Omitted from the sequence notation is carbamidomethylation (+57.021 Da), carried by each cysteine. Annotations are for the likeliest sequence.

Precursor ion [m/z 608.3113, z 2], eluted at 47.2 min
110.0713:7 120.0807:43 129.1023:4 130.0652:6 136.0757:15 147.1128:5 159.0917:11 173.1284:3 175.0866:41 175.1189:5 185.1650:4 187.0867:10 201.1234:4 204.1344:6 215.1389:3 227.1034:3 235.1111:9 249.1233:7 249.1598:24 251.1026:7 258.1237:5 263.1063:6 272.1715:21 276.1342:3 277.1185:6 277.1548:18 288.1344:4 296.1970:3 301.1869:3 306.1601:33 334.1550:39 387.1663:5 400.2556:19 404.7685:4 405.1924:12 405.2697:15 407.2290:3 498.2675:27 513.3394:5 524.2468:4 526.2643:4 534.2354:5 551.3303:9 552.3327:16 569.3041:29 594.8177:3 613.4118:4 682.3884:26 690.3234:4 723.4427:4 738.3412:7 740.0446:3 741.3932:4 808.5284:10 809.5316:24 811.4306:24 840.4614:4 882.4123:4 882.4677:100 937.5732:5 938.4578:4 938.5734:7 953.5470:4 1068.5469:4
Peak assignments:
120.0807: imm F
159.0917: imm W
175.1189: y1
227.1034: int(PE)
258.1237: int(WA)
272.1715: y2
306.1601: a2
334.1550: b2
387.1663: int(WAE)
405.1924: b3
498.2675: y4
526.2643: y9-NH3++
534.2354: b4
569.3041: y5
682.3884: y6
811.4306: y7
882.4677: y8
1068.5469: y9
Candidate peptides:
1) FWAELAPEPR [99%]
Modifications: none; Share of listed intensity explained: 52%; Cleavages seen: 8 of 9; Protein match: UDP-N-acetylhexosamine pyrophosphorylase-like protein 1 (UAP1L1, Q3KQV9); Species: Homo sapiens; Precursor neutral mass: 1214.608 Da
Looks chimeric with: LYEPVVIPVGK (2+, m/z 607.36): y1 147.1128, y2 204.1344, b2 277.1548, y4 400.2556, y5 513.3394, y8 808.5284, y9 937.5732

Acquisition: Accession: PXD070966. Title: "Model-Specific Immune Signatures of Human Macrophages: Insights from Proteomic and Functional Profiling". The origin of the sample is Homo sapiens. Experimental condition: material: PBMC-derived macrophages; treatment: untreated; time: 48 h; medium: RPMI-1640 with 5% human serum and M-CSF. The protease used was trypsin. Tandem mass spectra were obtained on Orbitrap Exploris 480 by means of HCD fragmentation.